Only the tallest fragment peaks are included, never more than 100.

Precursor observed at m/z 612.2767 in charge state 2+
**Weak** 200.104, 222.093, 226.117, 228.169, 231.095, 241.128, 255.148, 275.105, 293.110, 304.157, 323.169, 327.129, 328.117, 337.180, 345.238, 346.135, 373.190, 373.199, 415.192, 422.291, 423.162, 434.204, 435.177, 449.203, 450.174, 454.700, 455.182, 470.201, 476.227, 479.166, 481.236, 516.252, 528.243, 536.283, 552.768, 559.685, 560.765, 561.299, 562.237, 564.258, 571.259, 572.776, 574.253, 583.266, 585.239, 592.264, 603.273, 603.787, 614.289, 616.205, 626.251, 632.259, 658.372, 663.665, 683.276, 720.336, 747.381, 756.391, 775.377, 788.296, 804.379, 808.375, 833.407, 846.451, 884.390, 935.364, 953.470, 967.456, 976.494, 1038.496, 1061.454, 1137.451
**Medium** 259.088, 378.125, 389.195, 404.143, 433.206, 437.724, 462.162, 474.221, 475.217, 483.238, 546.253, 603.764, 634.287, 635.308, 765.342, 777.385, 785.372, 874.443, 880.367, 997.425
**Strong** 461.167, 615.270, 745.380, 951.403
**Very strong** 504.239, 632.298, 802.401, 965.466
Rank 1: EEYGIQAEER
Estimated confidence: confident
PTMs: none | Elemental formula: C51H78N14O21 | Monoisotopic mass: 1222.5466 Da | Mass error: -6.3 ppm | Explained intensity: 55% | Precursor neutral mass: 1222.539 Da | Order taken from the database: E9-R10
Fragment assignments:
* 200.104 = int QA
* 231.095 = a(2)
* 259.088 = b(2)
* 293.110 = int EY
* 304.157 = y(2)
* 373.199 = y(6)++
* 404.143 = b(3)-H2O
* 415.192 = y(3)-H2O
* 433.206 = y(3)
* 461.167 = b(4)-H2O
* 483.238 = y(8)++
* 504.239 = y(4)
* 574.253 = b(5)-H2O
* 592.264 = b(5)
* 603.273 = precursor-H2O++
* 603.764 = precursor-NH3++
* 614.289 = y(5)-H2O
* 615.270 = y(5)-NH3
* 632.298 = y(5)
* 745.380 = y(6)
* 785.372 = y(7)-NH3
* 802.401 = y(7)
* 965.466 = y(8)
Another precursor seems to contribute: GTIADYQPDDK/2 at m/z 611.78, with y(4) 474.221, y(6) 765.342, y(7) 880.367, y(8) 951.403

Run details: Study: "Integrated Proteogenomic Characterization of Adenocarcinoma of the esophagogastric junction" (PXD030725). The sample was obtained from Homo sapiens. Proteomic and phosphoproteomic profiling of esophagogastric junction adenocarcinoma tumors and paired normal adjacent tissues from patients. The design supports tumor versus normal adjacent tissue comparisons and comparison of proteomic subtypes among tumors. Sample details: material: esophagogastric junction tissue. The proteins had been digested by trypsin. MS/MS acquired on autoflex.